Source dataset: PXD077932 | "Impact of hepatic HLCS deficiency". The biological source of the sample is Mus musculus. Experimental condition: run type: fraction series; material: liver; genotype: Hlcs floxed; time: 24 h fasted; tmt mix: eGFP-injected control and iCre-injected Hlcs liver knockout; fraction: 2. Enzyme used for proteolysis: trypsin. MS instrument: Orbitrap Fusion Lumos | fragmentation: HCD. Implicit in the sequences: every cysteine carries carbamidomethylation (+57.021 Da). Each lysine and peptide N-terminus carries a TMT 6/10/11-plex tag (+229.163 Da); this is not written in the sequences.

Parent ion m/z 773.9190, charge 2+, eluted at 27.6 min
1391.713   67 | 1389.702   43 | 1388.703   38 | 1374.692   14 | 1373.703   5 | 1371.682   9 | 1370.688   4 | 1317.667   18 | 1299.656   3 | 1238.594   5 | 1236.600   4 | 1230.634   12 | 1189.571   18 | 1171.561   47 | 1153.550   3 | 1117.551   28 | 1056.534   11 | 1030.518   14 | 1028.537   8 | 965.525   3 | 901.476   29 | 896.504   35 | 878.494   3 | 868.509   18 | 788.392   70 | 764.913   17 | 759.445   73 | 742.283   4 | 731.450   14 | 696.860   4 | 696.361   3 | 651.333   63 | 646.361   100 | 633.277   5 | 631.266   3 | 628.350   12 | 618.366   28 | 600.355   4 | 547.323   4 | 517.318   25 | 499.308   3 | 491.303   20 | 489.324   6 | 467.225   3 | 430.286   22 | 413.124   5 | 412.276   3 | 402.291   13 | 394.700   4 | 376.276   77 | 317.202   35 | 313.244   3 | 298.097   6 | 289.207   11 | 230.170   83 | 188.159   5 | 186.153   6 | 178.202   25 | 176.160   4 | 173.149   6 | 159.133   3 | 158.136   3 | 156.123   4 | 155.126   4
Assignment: SLSELHCDK
Assignment confidence: secure
Mods: only the fixed ones
Molecular formula: C60[13C]8H113N15[15N]2O21S
Monoisotopic mass: 1545.8227 Da
Intensity explained: 74%
Bond coverage: 8 of 8
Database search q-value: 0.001
Termini: one end was not made by the enzyme
Residues the ladder does not order: none
Peak identities: 376.28 -> y1+; 491.30 -> y2+; 651.33 -> y3+; 788.39 -> y4+; 394.70 -> y4++; 901.48 -> y5+; 1030.52 -> y6+; 1117.55 -> y7+; 1230.63 -> y8+; 317.20 -> b1+; 430.29 -> b2+; 517.32 -> b3+; 646.36 -> b4+; 759.45 -> b5+; 896.50 -> b6+; 1056.53 -> b7+; 1171.56 -> b8+; 412.28 -> b2-H2O+; 499.31 -> b3-H2O+; 628.35 -> b4-H2O+; 878.49 -> b6-H2O+; 1153.55 -> b8-H2O+; 289.21 -> a1+; 402.29 -> a2+; 489.32 -> a3+; 618.37 -> a4+; 731.45 -> a5+; 868.51 -> a6+; 1028.54 -> a7+; 764.91 -> precursor-H2O++; 298.10 -> internal HC; 413.12 -> internal HCD; 467.23 -> internal SELH; 230.17 -> tag ion